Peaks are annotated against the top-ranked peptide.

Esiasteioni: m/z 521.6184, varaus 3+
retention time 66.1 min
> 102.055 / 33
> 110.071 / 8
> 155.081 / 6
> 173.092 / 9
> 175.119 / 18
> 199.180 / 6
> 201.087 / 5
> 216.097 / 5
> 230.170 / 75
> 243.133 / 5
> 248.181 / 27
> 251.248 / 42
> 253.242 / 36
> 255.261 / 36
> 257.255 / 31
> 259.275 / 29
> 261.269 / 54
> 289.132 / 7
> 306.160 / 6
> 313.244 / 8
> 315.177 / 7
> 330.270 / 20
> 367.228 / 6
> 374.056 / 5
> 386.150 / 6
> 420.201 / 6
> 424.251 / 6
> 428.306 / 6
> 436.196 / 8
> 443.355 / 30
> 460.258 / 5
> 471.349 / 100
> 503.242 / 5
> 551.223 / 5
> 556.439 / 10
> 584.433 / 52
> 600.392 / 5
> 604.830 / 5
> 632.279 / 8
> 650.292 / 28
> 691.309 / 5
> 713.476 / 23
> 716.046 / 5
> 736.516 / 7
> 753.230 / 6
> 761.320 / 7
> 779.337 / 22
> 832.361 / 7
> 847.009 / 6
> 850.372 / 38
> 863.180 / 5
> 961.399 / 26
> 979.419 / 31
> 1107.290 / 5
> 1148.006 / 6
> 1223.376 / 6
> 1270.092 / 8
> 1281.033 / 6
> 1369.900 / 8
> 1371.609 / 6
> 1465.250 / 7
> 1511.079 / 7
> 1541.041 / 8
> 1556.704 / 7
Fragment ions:
175.119 → y1
306.160 → y2
420.201 → y3
650.292 → y5
779.337 → y6
850.372 → y7
979.419 → y8
471.349 → b2
584.433 → b3
713.476 → b4
289.132 → y2-NH3
503.242 → y4-H2O
632.279 → y5-H2O
761.320 → y6-H2O
832.361 → y7-H2O
961.399 → y8-H2O
330.270 → a1
443.355 → a2
556.439 → a3
173.092 → internal-EA-CO
201.087 → internal-EA
216.097 → internal-TN
243.133 → internal-LE
102.055 → immonium E
230.170 → tag ion
Best candidate: K(tmt)LLEAEETNMR, 99%
Modified residues: a TMT 6/10/11-plex tag on K1; Intensity explained: 56%; Cleavages seen: 8 of 10

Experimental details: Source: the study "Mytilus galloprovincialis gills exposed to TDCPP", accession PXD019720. The sample originates from Mytilus galloprovincialis. Recorded for this sample: run type: fraction series; material: gills; mixed conditions: control, solvent control (acetone) and TDCPP 10 µg/L at 7 and 28 days; extract: high pH reversed-phase peptide fraction; fraction: fraction 8. Enzyme: trypsin. MS instrument: LTQ Orbitrap Elite.